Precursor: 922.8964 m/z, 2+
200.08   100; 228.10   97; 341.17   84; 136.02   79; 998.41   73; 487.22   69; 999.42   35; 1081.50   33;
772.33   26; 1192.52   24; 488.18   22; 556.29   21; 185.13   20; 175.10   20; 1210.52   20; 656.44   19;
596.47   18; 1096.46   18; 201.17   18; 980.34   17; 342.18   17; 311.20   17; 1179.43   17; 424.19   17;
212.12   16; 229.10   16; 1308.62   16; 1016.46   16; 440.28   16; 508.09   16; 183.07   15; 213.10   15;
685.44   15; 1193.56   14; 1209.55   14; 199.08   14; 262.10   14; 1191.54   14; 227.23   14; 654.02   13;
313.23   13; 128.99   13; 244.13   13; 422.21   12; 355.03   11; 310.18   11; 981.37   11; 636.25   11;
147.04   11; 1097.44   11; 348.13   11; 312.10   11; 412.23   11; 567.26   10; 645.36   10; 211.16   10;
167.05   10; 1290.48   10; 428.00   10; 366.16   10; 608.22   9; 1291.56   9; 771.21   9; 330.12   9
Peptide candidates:
- NILVQT(ph)PESES(ph)PQSR 0.85
- NILVQT(ph)PESESPQS(ph)R 0.10
The doubt is over which residue is modified.
Modifications: phosphorylation on T6 and phosphorylation on S11
Chemical formula: C70H119N21O33P2
Theoretical neutral mass: 1843.7754 Da
Precursor error: +1.5 ppm
Bonds covered: 8 of 14
Taxon: Mus musculus
Order not fixed by the main ion series: N1-I2, Q5-T6, P7-E10, P12-Q13
Peak identities under the best match: [(175.10, "y1"), (200.08, "a2"), (211.16, "b2-NH3"), (228.10, "b2"), (244.13, "y2-H2O"), (262.10, "y2"), (313.23, "a3"), (341.17, "b3"), (412.23, "a4"), (422.21, "b4-H2O"), (440.28, "b4"), (487.22, "y4"), (488.18, "y4 M+1"), (556.29, "y5-H3PO4"), (636.25, "y5-H2O"), (772.33, "y7-H3PO4"), (998.41, "y9-H3PO4"), (1096.46, "y9"), (1097.44, "y9 M+1"), (1179.43, "y10-H3PO4"), (1191.54, "b10")]

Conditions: Sample origin: Mus musculus. Instrument | Orbitrap Fusion Lumos. Fragments were measured at unit resolution, so match them within 0.5 m/z.